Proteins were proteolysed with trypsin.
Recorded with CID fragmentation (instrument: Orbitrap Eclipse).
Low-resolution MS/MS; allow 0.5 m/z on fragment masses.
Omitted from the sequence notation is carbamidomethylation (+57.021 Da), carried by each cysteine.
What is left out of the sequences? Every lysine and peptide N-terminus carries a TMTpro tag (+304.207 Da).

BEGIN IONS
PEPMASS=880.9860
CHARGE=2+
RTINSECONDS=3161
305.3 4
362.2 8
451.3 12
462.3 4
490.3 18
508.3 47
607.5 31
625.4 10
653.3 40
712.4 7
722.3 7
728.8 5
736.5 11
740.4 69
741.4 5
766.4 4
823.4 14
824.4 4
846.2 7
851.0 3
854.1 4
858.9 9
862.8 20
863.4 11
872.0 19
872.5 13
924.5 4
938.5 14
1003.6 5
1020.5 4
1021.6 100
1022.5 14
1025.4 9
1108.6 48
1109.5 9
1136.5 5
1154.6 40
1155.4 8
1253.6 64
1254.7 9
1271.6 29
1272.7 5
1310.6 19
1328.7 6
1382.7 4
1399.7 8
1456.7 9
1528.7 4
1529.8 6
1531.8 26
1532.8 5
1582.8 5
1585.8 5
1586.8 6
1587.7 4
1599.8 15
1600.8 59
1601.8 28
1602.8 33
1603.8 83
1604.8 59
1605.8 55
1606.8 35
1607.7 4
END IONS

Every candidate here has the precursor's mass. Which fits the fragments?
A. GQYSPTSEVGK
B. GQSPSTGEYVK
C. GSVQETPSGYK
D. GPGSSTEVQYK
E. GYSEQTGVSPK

Choose A, GQYSPTSEVGK. Matched b and y ions: 20 for A, 7 for B, 6 for C, 4 for D and 6 for E.

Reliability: firm
Peak annotations: 362.2 b1+ | 451.3 y1+ | 462.3 a2+ | 490.3 b2+ | 508.3 y2+ | 607.5 y3+ | 625.4 a3+ | 653.3 b3+ | 712.4 a4+ | 722.3 b4-H2O+ | 736.5 y4+ | 740.4 b4+ | 741.4 b4+ iso1 | 823.4 y5+ | 824.4 y5+ iso1 | 872.0 precursor-H2O++ | 924.5 y6+ | 938.5 b6+ | 1003.6 y7-H2O+ | 1021.6 y7+ | 1022.5 y7+ iso1 | 1025.4 b7+ | 1108.6 y8+ | 1109.5 y8+ iso1 | 1136.5 b8-H2O+ | 1154.6 b8+ | 1155.4 b8+ iso1 | 1253.6 b9+ | 1271.6 y9+ | 1272.7 y9+ iso1 | 1310.6 b10+ | 1382.7 y10-NH3+ | 1399.7 y10+